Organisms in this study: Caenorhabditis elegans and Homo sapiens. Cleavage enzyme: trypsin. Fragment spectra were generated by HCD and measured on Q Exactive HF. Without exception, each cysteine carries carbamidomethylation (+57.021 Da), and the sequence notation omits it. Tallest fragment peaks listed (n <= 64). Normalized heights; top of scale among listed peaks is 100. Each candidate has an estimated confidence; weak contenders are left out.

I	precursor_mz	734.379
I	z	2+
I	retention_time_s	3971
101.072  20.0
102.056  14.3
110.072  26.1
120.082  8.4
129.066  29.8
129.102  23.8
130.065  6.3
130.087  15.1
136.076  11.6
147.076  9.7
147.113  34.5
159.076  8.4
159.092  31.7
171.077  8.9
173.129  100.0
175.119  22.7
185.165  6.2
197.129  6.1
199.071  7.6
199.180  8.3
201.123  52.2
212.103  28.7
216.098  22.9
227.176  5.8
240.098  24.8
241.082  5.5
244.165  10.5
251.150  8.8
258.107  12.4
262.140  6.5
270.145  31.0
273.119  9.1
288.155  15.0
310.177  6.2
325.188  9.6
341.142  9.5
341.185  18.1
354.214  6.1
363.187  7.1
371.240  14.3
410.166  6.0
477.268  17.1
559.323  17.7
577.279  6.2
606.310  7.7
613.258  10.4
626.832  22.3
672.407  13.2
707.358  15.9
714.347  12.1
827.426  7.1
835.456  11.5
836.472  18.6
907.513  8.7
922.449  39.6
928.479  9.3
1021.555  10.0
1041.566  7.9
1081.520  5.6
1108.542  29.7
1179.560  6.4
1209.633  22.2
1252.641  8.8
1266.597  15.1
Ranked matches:
1. TNPNLTLHDVTDK (prob. 0.99)
Modified residues: none; Formula: C62H102N18O23; Matched intensity: 22%; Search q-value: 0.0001; Protein match: Steroidogenic acute regulatory-like protein 1 (strl-1, O17883); Residues: 23-35
Marked peaks:
imm. H: 110.07
y1-H2O+: 129.10
y1-NH3+: 130.09
y1+: 147.11
b2-NH3+: 199.07
b2+: 216.10
y2+: 262.14
y3+: 363.19
b4-NH3+: 410.17
y5+: 577.28
y11++: 626.83
y6+: 714.35
y7+: 827.43
y8+: 928.48
y9+: 1041.57
y11+: 1252.64